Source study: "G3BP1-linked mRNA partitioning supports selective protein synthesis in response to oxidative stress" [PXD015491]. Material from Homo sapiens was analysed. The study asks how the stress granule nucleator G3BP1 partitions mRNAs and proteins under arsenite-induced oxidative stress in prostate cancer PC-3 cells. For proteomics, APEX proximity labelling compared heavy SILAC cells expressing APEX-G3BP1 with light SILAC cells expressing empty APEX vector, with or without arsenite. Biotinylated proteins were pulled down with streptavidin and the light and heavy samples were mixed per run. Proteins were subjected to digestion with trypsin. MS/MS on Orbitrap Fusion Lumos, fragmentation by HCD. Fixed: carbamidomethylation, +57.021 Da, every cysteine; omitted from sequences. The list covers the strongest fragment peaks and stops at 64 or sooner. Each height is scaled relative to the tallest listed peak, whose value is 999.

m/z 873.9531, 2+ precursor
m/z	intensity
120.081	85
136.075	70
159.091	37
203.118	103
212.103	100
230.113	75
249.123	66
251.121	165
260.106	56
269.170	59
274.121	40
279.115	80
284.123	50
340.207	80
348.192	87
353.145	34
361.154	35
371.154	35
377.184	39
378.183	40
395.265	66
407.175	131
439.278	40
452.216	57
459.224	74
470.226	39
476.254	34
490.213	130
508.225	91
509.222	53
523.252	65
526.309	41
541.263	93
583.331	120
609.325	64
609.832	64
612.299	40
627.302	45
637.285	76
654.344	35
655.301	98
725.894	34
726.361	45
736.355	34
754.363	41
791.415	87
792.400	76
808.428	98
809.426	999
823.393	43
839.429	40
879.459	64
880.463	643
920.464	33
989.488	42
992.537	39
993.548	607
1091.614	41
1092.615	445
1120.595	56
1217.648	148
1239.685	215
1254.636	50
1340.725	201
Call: FMQTFVLAPEGSVANK[Label:13C(6)15N(2)]
Confidence: 99%
Next best: none
Precursor error: +0.8 ppm
Bond coverage: 12 of 15
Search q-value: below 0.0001
Order not shown by the fragments: F1-M2, P9-E10, N15-K16
What each peak is:
mz,ion
269.170,y2 +NK[Label:13C(6)15N(2)]
340.207,y3 +A
439.278,y4 +V
526.309,y5 +S
583.331,y6 +G
809.426,y8 +PE
880.463,y9 +A
993.548,y10 +L
1092.615,y11 +V
1239.685,y12 +F
1340.725,y13 +T
279.115,b2 +FM
407.175,b3 +Q
508.225,b4 +T
655.301,b5 +F
754.363,b6 +V
791.415,y8-18
792.400,y8-17
725.894,y14-18^2
490.213,b4-18
637.285,b5-18
736.355,b6-18
920.464,b8-18
251.121,a2
627.302,a5
726.361,a6
212.103,int(QT-18)
230.113,int(QT)
249.123,int(TF)
260.106,int(MQ)
284.123,int(PEG)
348.192,int(TFV)
361.154,int(MQT)
371.154,int(PEGS)
377.184,int(QTF)
470.226,int(PEGSV)
476.254,int(QTFV)
541.263,int(PEGSVA)
120.081,Imm-F